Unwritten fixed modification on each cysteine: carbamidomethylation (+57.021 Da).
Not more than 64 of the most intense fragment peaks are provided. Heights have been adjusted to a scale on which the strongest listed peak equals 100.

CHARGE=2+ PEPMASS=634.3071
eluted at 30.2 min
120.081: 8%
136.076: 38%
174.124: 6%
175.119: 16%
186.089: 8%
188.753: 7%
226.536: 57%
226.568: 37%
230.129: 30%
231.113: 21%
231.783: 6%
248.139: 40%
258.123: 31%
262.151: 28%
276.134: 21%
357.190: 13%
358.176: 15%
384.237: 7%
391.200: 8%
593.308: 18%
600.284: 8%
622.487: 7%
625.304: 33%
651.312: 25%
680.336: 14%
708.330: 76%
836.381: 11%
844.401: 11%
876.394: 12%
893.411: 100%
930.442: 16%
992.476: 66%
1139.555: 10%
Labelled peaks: 893.411 y8, 708.330 y6, 992.476 y9, 248.139 a2, 136.076 imm Y, 625.304 precursor-H2O^2+, 258.123 b2-H2O, 262.151 y2, 651.312 y5, 276.134 b2, 175.119 y1, 358.176 b3-NH3, 357.190 b3-H2O, 876.394 y8-NH3, 836.381 y7, 1139.555 y10, 120.081 imm F, 186.089 int. GQ, 600.284 b6-NH3, 391.200 y3
Top hit: QFVGQGPYESR
Conf.: confident, 99%
Also possible: none close
Mods: none
Elemental formula: C56H82N16O18
Calculated monoisotopic mass: 1266.5993 Da
Error: +0.3 ppm
Matched intensity: 71%
Source protein: Vacuolar proton pump subunit B (FOMPIDRAFT_1021534, S8EQK6)
Location: 447-457
Observed mass: 1266.600 Da

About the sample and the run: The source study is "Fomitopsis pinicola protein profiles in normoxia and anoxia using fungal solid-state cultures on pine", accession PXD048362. The origin of the sample is Fomitopsis pinicola. Digestion was done with trypsin. Tandem mass spectra were obtained on Orbitrap Exploris 480.